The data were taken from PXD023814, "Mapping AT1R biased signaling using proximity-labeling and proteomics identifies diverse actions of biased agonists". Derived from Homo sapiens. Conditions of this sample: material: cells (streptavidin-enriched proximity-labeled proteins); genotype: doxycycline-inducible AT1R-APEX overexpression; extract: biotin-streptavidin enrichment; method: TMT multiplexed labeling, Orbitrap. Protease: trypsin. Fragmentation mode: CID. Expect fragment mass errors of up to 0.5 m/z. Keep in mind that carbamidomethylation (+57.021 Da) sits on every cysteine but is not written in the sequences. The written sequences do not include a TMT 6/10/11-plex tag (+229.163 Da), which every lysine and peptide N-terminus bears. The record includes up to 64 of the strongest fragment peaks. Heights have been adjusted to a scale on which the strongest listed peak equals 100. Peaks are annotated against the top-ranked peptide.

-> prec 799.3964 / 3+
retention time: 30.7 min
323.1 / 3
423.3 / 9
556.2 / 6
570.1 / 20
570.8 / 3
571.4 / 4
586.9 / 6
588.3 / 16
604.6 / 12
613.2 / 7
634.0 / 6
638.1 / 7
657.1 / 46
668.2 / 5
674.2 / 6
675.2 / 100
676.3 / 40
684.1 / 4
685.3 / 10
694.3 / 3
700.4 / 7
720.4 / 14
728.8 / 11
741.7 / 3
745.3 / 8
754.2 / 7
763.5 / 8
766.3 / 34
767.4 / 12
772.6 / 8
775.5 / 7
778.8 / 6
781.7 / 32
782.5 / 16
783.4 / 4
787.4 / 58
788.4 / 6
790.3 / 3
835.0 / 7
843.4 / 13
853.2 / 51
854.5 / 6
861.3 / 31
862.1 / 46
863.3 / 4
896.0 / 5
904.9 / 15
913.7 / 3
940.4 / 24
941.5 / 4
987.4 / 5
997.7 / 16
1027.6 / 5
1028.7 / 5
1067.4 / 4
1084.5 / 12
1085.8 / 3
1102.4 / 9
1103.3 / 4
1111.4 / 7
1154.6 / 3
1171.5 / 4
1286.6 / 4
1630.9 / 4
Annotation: {"423.3": "y3+ +TFR", "570.1": "y4+ +F", "766.3": "y6+ +PV", "853.2": "y7+ +S", "1027.6": "y9+ +SS", "1084.5": "y10+ +G", "1171.5": "y11+ +S", "700.4": "y13++ +NN", "861.3": "y16++ +PPQ", "588.3": "b4+", "675.2": "b5+ +S", "997.7": "b8+ +PPQ", "613.2": "b10++ +NN", "657.1": "b11++ +S", "685.3": "b12++ +G", "728.8": "b13++ +S", "1630.9": "b15+ +SS", "987.4": "b18++ +PVF", "896.0": "y17-H2O++", "754.2": "b6-H2O+", "763.5": "b14-H2O++", "1102.4": "b20-H2O++", "904.9": "y17++ or b17-H2O++", "940.4": "y8+ or y18++", "676.3": "b5+ isotope", "767.4": "y6+ isotope"}
Top hit: GTEASPPQNNSGSSSPVFTFR
Match confidence: near certain, 99%
Precursor error: +2.8 ppm
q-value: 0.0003
From protein: Calmodulin-regulated spectrin-associated protein 3 (CAMSAP3, Q9P1Y5)
Protein positions: 337-357
Protein's organism: Homo sapiens
Measured neutral mass: 2395.167 Da